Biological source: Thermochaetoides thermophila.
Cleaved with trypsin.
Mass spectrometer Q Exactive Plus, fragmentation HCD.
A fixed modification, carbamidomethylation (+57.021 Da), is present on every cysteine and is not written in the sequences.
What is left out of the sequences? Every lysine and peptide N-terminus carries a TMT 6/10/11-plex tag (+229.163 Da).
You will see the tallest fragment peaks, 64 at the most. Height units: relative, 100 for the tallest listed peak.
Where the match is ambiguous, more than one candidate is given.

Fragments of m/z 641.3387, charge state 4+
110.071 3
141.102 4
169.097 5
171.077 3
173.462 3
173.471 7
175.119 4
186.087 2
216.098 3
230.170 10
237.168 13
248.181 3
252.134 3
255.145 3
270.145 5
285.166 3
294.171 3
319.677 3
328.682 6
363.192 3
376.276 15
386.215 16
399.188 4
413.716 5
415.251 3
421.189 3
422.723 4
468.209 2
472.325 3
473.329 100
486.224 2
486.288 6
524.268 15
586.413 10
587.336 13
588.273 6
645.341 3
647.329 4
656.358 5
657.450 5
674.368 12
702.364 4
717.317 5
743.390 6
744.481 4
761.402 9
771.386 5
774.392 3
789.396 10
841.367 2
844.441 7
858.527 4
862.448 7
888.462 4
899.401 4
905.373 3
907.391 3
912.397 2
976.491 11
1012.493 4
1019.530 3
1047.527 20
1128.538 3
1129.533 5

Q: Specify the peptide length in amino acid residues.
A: Its length is 22 residues.

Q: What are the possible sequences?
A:
1. ANATSSTNAPATESTANSALPK | 99%

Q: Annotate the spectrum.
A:
141.10	AP-CO internal
169.10	AP internal
186.09	NA internal
216.10	TN internal
230.17	tag ion
237.17	y2++
252.13	PAT-H2O internal
270.15	PAT internal
376.28	y1
399.19	PATE internal
415.25	b2
473.33	y2
486.29	b3
586.41	y3
587.34	b4
656.36	b5-H2O
657.45	y4
674.37	b5
743.39	b6-H2O
744.48	y5
761.40	b6
844.44	b7-H2O
858.53	y6
862.45	b7
976.49	b8
1019.53	a9
1047.53	b9

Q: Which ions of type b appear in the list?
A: b2, b3, b4, b5, b6, b7, b8 and b9.

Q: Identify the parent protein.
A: Putative ADP-ribosylation factor (CTHT_0022370, G0S432, Chaetomium thermophilum), residues 643 to 664.

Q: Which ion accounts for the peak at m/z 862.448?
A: The ion at m/z 862.448 is b7, corresponding to the first 7 residues (ANATSST), charge 1+.

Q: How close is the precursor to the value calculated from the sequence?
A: The expected m/z is 641.3407, making the error -3.2 ppm.